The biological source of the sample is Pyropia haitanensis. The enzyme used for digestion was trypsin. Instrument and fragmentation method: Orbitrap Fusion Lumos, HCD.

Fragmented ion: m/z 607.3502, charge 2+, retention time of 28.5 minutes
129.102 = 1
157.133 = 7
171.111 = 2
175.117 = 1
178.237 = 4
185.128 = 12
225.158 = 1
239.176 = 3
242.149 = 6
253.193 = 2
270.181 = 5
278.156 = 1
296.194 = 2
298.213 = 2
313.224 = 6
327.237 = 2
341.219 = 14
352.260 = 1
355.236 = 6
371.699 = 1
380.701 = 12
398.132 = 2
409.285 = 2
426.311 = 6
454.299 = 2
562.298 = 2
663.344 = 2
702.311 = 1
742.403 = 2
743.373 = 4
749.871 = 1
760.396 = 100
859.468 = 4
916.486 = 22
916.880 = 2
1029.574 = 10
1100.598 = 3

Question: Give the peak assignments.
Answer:
m/z 175.117: y1 +R
m/z 562.298: y5
m/z 663.344: y6 +T
m/z 760.396: y7 +P
m/z 380.701: y7^2
m/z 859.468: y8 +V
m/z 916.486: y9 +G
m/z 1029.574: y10 +L
m/z 1100.598: y11 +A
m/z 185.128: b2 +IA
m/z 298.213: b3 +L
m/z 355.236: b4 +G
m/z 454.299: b5 +V
m/z 743.373: y7-NH3
m/z 371.699: y7-H2O^2
m/z 157.133: a2
m/z 327.237: a4
m/z 426.311: a5
m/z 171.111: internal-LG
m/z 242.149: internal-ALG
m/z 270.181: internal-LGV
m/z 341.219: internal-ALGV

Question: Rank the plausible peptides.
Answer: IALGVPTNSSVR, high, 99%